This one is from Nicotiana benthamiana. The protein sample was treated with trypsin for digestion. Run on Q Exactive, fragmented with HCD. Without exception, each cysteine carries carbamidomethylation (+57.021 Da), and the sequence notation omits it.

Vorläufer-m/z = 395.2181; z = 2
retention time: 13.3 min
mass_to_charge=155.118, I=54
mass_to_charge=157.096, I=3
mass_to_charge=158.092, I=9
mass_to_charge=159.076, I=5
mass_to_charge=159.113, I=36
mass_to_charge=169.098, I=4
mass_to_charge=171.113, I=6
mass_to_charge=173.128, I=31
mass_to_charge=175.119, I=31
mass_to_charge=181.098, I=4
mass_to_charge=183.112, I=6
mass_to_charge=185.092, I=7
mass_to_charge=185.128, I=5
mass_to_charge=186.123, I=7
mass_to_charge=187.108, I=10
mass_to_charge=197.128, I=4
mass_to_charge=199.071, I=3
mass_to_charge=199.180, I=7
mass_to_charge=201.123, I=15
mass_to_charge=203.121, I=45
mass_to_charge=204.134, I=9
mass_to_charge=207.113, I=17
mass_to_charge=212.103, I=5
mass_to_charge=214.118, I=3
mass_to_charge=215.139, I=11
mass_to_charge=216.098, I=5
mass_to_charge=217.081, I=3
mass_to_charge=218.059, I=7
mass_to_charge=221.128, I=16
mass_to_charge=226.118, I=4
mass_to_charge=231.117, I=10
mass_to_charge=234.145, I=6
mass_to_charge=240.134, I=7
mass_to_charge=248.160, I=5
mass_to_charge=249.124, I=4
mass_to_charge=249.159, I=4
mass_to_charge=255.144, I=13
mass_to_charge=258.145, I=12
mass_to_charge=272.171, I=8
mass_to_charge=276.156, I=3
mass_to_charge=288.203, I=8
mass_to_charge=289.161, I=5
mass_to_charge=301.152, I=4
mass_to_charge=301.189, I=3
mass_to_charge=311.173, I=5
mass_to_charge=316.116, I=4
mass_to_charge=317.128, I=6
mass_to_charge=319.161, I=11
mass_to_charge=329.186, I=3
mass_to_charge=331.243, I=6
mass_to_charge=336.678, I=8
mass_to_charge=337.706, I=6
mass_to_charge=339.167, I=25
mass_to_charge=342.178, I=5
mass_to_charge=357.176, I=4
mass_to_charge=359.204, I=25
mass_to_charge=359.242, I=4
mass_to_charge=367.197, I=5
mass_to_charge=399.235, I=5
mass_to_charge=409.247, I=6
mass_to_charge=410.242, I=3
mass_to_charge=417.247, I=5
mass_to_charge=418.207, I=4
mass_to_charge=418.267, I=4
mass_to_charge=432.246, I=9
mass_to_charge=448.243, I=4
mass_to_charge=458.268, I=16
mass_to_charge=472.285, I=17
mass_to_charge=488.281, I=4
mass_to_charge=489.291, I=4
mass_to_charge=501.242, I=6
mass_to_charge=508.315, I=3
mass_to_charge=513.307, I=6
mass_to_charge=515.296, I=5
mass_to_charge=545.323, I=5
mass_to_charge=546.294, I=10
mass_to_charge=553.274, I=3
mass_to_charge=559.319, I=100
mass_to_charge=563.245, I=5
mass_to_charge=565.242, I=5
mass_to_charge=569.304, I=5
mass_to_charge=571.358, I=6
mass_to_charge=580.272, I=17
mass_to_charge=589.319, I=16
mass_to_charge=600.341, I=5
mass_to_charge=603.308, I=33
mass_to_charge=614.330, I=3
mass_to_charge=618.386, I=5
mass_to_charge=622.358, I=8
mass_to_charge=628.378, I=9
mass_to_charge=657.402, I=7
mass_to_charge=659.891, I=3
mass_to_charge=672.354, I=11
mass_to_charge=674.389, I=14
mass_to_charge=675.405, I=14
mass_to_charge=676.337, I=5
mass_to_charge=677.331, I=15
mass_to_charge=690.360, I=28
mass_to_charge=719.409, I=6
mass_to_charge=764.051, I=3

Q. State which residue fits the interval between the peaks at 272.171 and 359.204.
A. Gap of 87.033 observed, consistent with residue mass 87.032 for serine (S).

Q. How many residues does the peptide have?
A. Residue count: 7.

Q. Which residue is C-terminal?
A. R, arginine.

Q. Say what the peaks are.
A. y1 +R (175.119); y2 +P (272.171); y3 +S (359.204); y4 +V (458.268); y5 +T (559.319); y6 +M (690.360); b2 +VM (231.117); y1-17 (158.092); y2-17 (255.144); y3-17 (342.178); y4-17^2 (221.128); y6-18 (672.354); y6-18^2 (336.678); a2 (203.121)

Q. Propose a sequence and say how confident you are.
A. VMTVSPR
Certainty: 0.99
Not ruled out: none close

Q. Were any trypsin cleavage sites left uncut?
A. None were missed.

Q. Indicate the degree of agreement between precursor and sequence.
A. Calc. m/z 395.2180, error +0.2 ppm.